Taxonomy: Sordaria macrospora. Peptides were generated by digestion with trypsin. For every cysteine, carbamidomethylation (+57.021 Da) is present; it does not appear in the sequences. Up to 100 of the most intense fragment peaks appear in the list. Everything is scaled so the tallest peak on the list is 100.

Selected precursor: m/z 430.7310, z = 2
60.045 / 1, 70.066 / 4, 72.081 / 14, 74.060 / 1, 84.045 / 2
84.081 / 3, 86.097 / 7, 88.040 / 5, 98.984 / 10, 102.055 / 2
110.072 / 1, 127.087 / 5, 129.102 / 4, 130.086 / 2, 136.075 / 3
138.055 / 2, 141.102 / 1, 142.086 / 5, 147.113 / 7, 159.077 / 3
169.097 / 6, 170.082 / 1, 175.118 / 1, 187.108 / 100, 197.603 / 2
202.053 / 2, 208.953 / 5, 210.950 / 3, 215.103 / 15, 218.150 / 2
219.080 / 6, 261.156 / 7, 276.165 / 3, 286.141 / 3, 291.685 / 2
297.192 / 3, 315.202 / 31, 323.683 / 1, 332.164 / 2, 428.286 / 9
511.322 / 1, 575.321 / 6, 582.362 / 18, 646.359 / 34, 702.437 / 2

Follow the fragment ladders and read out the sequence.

Precursor m/z 430.7310, charge 2+, neutral mass 859.447 Da.

Reading from the C-terminal end, the y series starts at water plus a proton (19.018):
y1 147.113: +128.095 = K
y2 218.150: +71.037 = A
y3 315.202: +97.052 = P
y4 428.286: +113.084 = L/I
y5 575.321: +147.035 = M(+15.99)
y6 646.359: +71.038 = A
Final y -> MH+: 214.10 = a mass that would fit D + V

b series, read from the N-terminus, starting from a proton (1.007):
b2 215.103: +214.096 = a mass that would fit D + V
b3 286.141: +71.038 = A

Sequence with mass gaps: [gap 214.096]AM[+15.9949]LPAK. Each L may be isoleucine.

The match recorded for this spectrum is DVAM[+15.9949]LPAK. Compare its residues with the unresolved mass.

214.096 = DV (calculated 214.095)
Its calculated mass is 859.447 Da, and the precursor gives 859.447.

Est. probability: 99%
Peaks accounted for: {"70.066": "imm. P", "72.081": "imm. V", "84.081": "imm. K-NH3", "86.097": "imm. L/I", "88.040": "a(1)", "129.102": "y(1)-H2O", "130.086": "y(1)-NH3", "141.102": "int. PA-CO", "147.113": "y(1)", "169.097": "int. PA", "187.108": "a(2)", "215.103": "b(2)", "218.150": "y(2)", "219.080": "int. AM[+15.9949]", "286.141": "b(3)", "291.685": "y(6)-CH4SO²⁺", "297.192": "y(3)-H2O", "315.202": "y(3)", "323.683": "y(6)²⁺", "332.164": "int. AM[+15.9949]L", "428.286": "y(4)", "511.322": "y(5)-CH4SO", "575.321": "y(5)", "582.362": "y(6)-CH4SO", "646.359": "y(6)"}